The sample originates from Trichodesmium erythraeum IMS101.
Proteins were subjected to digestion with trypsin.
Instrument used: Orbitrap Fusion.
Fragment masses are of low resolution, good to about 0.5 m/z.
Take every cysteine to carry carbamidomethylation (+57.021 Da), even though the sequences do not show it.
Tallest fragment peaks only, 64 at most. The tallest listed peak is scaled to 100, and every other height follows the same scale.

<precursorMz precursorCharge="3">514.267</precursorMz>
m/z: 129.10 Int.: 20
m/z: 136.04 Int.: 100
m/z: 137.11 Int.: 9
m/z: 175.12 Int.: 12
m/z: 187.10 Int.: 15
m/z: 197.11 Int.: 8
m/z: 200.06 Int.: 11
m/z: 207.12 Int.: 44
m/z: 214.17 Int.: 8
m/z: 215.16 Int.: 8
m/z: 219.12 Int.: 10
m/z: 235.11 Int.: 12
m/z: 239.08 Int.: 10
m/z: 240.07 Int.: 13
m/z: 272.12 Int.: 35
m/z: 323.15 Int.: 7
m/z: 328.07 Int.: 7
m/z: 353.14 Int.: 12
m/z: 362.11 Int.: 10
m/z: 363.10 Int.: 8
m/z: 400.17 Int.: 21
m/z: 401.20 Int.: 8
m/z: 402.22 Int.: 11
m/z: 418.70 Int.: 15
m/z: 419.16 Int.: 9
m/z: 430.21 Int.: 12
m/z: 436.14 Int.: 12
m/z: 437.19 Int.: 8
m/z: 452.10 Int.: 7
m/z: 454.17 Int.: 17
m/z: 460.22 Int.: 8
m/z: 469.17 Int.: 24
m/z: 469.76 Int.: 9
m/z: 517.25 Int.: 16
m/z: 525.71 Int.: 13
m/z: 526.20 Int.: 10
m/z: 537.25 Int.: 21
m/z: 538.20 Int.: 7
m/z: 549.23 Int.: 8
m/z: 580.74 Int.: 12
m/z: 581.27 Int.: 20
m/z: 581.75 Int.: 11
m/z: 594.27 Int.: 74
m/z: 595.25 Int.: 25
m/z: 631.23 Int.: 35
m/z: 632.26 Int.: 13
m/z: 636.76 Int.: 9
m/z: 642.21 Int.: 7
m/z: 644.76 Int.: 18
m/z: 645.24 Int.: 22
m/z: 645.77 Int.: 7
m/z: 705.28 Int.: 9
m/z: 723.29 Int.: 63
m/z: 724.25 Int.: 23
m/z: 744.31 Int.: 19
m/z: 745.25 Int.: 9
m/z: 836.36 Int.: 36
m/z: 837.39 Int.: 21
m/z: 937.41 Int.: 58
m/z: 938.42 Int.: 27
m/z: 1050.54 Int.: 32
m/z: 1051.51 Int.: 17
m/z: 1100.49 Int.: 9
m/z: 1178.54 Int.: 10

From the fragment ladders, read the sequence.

For the precursor at m/z 514.267 in charge state 3+, the neutral mass is 1539.779 Da.

y series (read from the C-terminus; start 19.018, water plus a proton):
y1 175.12: +156.10 = R
y2 272.12: +97.00 = P
y3 400.17: +128.05 = K/Q
y4 537.25: +137.08 = H
y5 594.27: +57.02 = G
y6 723.29: +129.02 = E
y7 836.36: +113.07 = L/I
y8 937.41: +101.05 = T
y9 1050.54: +113.13 = L/I
y10 1178.54: +128.00 = K/Q
Intact peptide (MH+) less the final y ion: 362.25 = an unresolved gap

The b ladder begins at 1.007 (a proton) and is read from the N-terminus:
b2 235.11: +234.10 = a gap (could be A + Y, or F + S, or H + P, or M(+15.99) + S, in either order)
b? 705.28: +470.17 = an unresolved gap

From b 235.11, y 1178.54 and the neutral mass: 128.14 = K/Q

Putting the steps together: [234.10 Da](K/Q)(K/Q)LTLEGH(K/Q)PR. This is not a full sequence. I and L are not distinguished.

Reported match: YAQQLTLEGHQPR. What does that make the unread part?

234.10: YA, 234.100 by calculation
Peptide mass: 1539.779 Da (calculated).

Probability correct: 99%
Ions assigned: [(136.04, "imm(Y)"), (175.12, "y1"), (207.12, "a2"), (235.11, "b2"), (272.12, "y2"), (353.14, "b6++ or y6-H2O++"), (362.11, "y6++"), (400.17, "y3"), (401.20, "y3 M+1"), (418.70, "y7++"), (469.17, "y8++"), (525.71, "y9++"), (537.25, "y4"), (538.20, "y4 M+1"), (580.74, "y10-H2O++"), (594.27, "y5"), (595.25, "y5 M+1"), (644.76, "y11-H2O++"), (705.28, "b6"), (723.29, "y6"), (724.25, "y6 M+1"), (836.36, "y7"), (837.39, "y7 M+1"), (937.41, "y8"), (938.42, "y8 M+1"), (1050.54, "y9"), (1051.51, "y9 M+1"), (1178.54, "y10")]